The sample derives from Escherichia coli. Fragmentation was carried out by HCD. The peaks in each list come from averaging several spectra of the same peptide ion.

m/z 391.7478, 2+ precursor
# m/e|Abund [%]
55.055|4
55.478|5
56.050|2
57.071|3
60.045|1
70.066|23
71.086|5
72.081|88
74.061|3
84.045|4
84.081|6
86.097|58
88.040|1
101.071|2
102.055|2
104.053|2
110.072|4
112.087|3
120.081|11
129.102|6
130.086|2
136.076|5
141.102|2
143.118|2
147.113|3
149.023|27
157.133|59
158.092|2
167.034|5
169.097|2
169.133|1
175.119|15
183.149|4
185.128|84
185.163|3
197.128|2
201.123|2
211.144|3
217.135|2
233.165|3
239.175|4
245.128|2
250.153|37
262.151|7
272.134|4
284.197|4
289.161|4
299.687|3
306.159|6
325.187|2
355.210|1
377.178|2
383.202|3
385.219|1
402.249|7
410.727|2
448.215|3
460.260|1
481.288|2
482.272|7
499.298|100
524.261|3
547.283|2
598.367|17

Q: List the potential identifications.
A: {"ALVPLNR": "98%"}

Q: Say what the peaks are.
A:
70.07: imm(P)
72.08: imm(V)
86.10: imm(L/I)
112.09: imm(R-17)
157.13: a2
158.09: y1-17
169.13: internal VP-28
175.12: y1
183.15: internal PL-28
185.13: b2
197.13: internal VP
211.14: internal PL
250.15: y4^2
272.13: y2-17
284.20: b3
289.16: y2
299.69: y5^2
325.19: internal PLN
385.22: y3-17
402.25: y3
481.29: y4-18
482.27: y4-17
499.30: y4
598.37: y5

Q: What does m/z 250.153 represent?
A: m/z: 250.153 | Ion: y4^2 | Description: the last 4 residues (PLNR), charge 2+